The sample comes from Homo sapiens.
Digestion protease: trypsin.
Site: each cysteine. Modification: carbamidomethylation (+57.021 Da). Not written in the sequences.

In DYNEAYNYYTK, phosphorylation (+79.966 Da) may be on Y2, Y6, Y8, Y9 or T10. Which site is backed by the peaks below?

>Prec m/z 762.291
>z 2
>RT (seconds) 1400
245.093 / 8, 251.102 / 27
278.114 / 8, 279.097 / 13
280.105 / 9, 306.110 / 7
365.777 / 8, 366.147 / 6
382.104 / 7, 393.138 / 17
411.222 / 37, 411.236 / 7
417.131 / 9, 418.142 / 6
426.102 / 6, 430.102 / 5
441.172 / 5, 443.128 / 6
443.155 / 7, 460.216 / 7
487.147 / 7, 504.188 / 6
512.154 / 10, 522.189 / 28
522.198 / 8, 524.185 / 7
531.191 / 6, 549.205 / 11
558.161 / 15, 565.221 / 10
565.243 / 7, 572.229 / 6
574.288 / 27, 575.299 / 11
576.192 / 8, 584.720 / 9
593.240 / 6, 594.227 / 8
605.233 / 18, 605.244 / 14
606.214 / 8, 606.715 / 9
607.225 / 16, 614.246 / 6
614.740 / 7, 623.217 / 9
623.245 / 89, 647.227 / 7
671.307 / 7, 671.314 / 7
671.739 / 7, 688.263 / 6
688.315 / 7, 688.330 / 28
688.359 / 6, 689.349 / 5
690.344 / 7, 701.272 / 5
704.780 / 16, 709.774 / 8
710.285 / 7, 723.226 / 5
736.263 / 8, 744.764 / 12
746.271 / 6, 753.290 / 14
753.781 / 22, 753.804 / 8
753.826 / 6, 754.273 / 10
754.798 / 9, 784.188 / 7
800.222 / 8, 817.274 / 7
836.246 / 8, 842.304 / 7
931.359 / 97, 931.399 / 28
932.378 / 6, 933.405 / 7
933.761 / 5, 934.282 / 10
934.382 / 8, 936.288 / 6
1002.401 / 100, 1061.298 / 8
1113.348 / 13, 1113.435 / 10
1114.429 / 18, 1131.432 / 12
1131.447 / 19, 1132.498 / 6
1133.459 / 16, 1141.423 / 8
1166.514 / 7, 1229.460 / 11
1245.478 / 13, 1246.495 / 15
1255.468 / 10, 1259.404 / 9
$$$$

The ion evidence from y4 at 574.288, y5 at 688.330 and b6 at 836.246 matches a modified Y6 and not a modification on Y8. Y6 fits y3 at 411.222, y4 at 574.288 and y5 at 688.330; the alternative, Y9, fails to. y9++ at 623.245, y6 at 931.359 and y7 at 1002.401 will fit Y6 but will not fit Y2. The modification sits at Y6, so the peptide is DYNEAY[+79.9663]NYYTK.

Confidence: very strong
Peak annotations: 251.10 a2 | 278.11 int. YN | 279.10 b2 | 393.14 b3 | 411.22 y3 | 522.19 b4 | 558.16 int. NEAY[+79.9663] | 574.29 y4 | 576.19 b5-NH3 | 614.25 y9-H2O++ | 614.74 y9-NH3++ | 623.25 y9++ | 671.31 y5-NH3 | 688.33 y5 | 704.78 y10++ | 753.29 p-H2O++ | 753.78 p-NH3++ | 836.25 b6 | 931.36 y6 | 1002.40 y7 | 1113.35 b8 | 1113.44 y8-H2O | 1114.43 y8-NH3 | 1131.45 y8 | 1245.48 y9 | 1259.40 b9-NH3